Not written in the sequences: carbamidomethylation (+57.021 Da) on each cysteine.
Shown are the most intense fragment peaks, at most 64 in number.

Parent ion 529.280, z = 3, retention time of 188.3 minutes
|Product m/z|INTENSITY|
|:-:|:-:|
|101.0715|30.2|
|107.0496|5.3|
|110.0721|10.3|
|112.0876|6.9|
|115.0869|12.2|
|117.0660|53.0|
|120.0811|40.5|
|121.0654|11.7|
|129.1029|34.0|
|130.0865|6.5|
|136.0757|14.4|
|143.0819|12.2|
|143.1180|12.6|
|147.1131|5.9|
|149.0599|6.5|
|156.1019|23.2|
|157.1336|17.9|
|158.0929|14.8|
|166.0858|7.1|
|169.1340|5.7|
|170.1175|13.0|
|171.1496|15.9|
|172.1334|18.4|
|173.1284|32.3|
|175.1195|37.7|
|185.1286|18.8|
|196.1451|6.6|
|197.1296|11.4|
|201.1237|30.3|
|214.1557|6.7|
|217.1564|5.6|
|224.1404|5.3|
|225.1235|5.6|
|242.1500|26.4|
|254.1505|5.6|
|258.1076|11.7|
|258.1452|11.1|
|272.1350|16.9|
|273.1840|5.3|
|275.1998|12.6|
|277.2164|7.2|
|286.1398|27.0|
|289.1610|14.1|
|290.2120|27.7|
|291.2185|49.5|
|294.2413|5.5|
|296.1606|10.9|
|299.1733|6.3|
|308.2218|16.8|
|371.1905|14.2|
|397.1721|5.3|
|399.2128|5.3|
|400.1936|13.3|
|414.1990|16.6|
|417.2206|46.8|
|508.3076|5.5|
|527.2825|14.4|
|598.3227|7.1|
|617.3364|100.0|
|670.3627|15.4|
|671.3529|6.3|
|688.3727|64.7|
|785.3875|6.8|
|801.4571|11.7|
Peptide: DGLQLAADIASLQNR with an M+1 precursor, probability 0.90
Modified residues: none
Theoretical neutral mass: 1583.8267 Da
Intensity explained: 44%
Taxon: Homo sapiens
Precursor neutral mass: 1584.818 Da (M+1 peak)
Peak assignments:
- Q immonium, 101.0715
- R-NH3 immonium, 112.0876
- y1-NH3, 158.0929
- y1, 175.1195
- int AAD, 258.1076
- a3, 258.1452
- y2-NH3, 272.1350
- b3, 286.1398
- y2, 289.1610
- int GLQ, 299.1733
- int LAAD, 371.1905
- b4-NH3, 397.1721
- y3-H2O, 399.2128
- y3-NH3, 400.1936
- b4, 414.1990
- y3, 417.2206
- b5, 527.2825
- b6, 598.3227
- y5, 617.3364
- y6-H2O, 670.3627
- y6-NH3, 671.3529
- y6, 688.3727
- y7, 801.4571

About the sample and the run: The specimen is from Homo sapiens. Experimental condition: strain: HUVEC (primary human umbilical vein endothelial cells); material: endothelial cells; extract: cytoplasmic protein fraction; treatment: untreated control; method: Q Exactive, data-dependent acquisition, label-free. enzyme=trypsin. Fragmentation used: HCD.